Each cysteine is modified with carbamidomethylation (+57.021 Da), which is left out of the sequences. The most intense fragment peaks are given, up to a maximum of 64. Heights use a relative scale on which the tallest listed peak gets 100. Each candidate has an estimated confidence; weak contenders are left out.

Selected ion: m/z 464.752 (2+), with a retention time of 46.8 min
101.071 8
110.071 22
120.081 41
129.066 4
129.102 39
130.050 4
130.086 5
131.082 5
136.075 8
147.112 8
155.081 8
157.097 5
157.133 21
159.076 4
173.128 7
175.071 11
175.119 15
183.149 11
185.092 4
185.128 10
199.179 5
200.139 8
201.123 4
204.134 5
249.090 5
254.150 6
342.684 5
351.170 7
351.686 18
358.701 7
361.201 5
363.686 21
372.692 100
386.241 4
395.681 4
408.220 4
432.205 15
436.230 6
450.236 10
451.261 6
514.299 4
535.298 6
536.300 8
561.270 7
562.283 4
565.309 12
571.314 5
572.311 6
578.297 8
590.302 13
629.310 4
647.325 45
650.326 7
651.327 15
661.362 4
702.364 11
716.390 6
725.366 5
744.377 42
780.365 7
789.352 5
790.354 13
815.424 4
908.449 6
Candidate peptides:
  LAPGTQWR, probability 0.99
PTMs: none | Molecular formula: C42H65N13O11 | Theoretical neutral mass: 927.4926 Da | Matched intensity: 39% | Bonds covered: 5 of 7 | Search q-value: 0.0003 | Neutral mass: 927.489 Da | Stretches of unproven order: L1-A2, T5-Q6
What each peak is:
101.071 8 Imm-Q
110.071 22 none
120.081 41 none
129.066 4 none
129.102 39 none
130.050 4 none
130.086 5 none
131.082 5 none
136.075 8 none
147.112 8 none
155.081 8 none
157.097 5 none
157.133 21 a2
159.076 4 none
173.128 7 none
175.071 11 none
175.119 15 y1
183.149 11 none
185.092 4 none
185.128 10 b2
199.179 5 none
200.139 8 none
201.123 4 none
204.134 5 none
249.090 5 none
254.150 6 none
342.684 5 none
351.170 7 none
351.686 18 none
358.701 7 none
361.201 5 y2
363.686 21 y6-18^2+
372.692 100 y6^2+
386.241 4 none
395.681 4 none
408.220 4 none
432.205 15 none
436.230 6 none
450.236 10 none
451.261 6 none
514.299 4 none
535.298 6 none
536.300 8 none
561.270 7 none
562.283 4 none
565.309 12 none
571.314 5 none
572.311 6 none
578.297 8 none
590.302 13 y4
629.310 4 y5-18
647.325 45 y5
650.326 7 none
651.327 15 none
661.362 4 none
702.364 11 none
716.390 6 none
725.366 5 none
744.377 42 y6
780.365 7 none
789.352 5 none
790.354 13 none
815.424 4 none
908.449 6 none

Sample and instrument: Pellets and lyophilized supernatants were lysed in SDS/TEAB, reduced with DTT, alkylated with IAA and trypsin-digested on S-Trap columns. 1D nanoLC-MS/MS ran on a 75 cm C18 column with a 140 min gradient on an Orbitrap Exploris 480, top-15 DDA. Enzyme: trypsin. Instrument: Orbitrap Exploris 480; fragmentation: HCD.